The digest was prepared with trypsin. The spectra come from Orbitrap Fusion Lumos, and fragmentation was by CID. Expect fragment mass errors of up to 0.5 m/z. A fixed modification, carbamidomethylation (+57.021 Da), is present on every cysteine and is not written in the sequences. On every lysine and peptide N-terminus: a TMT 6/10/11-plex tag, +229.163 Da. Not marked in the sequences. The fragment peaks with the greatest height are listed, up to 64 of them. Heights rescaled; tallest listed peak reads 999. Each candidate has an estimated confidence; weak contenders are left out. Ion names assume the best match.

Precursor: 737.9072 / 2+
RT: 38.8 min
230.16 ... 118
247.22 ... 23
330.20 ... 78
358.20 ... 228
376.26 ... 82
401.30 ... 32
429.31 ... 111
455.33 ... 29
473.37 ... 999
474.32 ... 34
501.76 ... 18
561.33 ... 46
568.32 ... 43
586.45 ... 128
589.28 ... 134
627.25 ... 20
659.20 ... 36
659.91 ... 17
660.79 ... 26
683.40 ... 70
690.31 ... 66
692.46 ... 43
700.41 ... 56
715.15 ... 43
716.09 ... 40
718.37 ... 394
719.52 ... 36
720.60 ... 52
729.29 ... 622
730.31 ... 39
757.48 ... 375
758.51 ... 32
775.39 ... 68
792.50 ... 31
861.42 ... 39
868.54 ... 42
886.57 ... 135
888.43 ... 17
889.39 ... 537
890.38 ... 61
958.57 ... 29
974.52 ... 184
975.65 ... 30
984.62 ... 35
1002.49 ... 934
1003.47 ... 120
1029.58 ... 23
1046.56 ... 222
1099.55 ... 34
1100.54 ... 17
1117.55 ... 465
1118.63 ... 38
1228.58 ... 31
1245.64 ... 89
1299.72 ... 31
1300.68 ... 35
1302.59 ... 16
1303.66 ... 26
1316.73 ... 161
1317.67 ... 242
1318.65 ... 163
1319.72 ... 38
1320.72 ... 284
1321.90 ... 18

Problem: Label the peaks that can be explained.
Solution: 376.26 y1+ +K | 473.37 y2+ +P | 586.45 y3+ +L | 757.48 y5+ +GN | 886.57 y6+ +E | 1046.56 y7+ +C | 1117.55 y8+ +A | 358.20 b1+ +Q | 429.31 b2+ +A | 589.28 b3+ +C | 718.37 b4+ +E | 775.39 b5+ +G | 889.39 b6+ +N | 1002.49 b7+ +L | 455.33 y2-H2O+ | 568.32 y3-H2O+ | 683.40 y4-NH3+ | 868.54 y6-H2O+ | 1029.58 y7-NH3+ | 984.62 b7-H2O+ | 330.20 a1+ | 401.30 a2+ | 561.33 a3+ | 690.31 a4+ | 861.42 a6+ | 974.52 a7+ | 729.29 p-H2O++ | 474.32 y2+ 13C | 719.52 b4+ 13C | 758.51 y5+ 13C | 890.38 b6+ 13C | 1003.47 b7+ 13C | 1118.63 y8+ 13C

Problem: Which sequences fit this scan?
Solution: QACEGNLPK, high

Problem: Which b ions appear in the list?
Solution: b1, b2, b3, b4, b5, b6 and b7.

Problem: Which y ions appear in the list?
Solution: y1, y2, y3, y5, y6, y7 and y8.

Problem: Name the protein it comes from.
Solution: Anaphase-promoting complex subunit 1 (ANAPC1, Q9H1A4), residues 986 to 994.